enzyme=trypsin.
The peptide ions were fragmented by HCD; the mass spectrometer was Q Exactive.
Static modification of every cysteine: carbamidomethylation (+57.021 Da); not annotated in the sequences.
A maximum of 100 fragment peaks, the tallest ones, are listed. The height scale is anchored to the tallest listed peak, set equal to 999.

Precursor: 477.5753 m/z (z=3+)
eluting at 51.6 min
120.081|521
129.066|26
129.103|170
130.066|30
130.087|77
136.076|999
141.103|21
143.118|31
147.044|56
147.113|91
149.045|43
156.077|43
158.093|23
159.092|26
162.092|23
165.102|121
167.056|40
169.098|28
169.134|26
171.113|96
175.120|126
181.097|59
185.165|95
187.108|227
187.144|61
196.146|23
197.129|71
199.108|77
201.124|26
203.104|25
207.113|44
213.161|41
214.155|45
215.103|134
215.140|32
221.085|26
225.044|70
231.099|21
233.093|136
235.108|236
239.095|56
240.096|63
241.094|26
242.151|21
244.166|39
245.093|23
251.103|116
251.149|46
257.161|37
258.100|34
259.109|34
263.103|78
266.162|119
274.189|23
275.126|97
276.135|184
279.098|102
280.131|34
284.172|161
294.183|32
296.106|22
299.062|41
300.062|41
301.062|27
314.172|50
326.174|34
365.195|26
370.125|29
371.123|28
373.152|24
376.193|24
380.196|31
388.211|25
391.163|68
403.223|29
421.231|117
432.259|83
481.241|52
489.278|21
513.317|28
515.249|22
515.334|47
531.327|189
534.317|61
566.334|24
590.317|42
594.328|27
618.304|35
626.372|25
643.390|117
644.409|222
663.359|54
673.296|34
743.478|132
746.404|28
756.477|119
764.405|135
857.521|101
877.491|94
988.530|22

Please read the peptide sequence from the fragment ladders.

The neutral mass of the precursor (m/z 477.5753, 3+) is 1429.704 Da.

We read the y series from the C-terminus, starting from water plus a proton (19.018):
y1 147.113: +128.095 = K
y2 284.172: +137.059 = H
y3 421.231: +137.059 = H
y4 534.317: +113.086 = L/I
y5 663.359: +129.042 = E
y6 764.405: +101.046 = T
y7 877.491: +113.086 = L/I
From: last y ion; to: whole peptide (MH+); difference: 553.22 = a stretch of undetermined residues

These steps get as far as [553.22 Da]LTELHHK, leaving the gaps open. L is written for L/I.

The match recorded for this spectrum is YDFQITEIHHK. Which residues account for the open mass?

- YDFQ: calculated 553.217, observed 553.22
Calculated mass 1429.699 Da; observed 1429.704 Da.

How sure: very strong
Peak identities: 147.11 [y1]; 284.17 [y2]; 421.23 [y3]; 534.32 [y4]; 663.36 [y5]; 764.41 [y6]; 877.49 [y7]; 279.10 [b2]; 129.10 [y1-18]; 130.09 [y1-17]; 266.16 [y2-18]; 403.22 [y3-18]; 988.53 [y8-17]; 251.10 [a2]; 380.20 [int EIH]; 388.21 [int IHH]; 391.16 [int DFQ]; 481.24 [int TEIH]; 120.08 [imm F]; 136.08 [imm Y]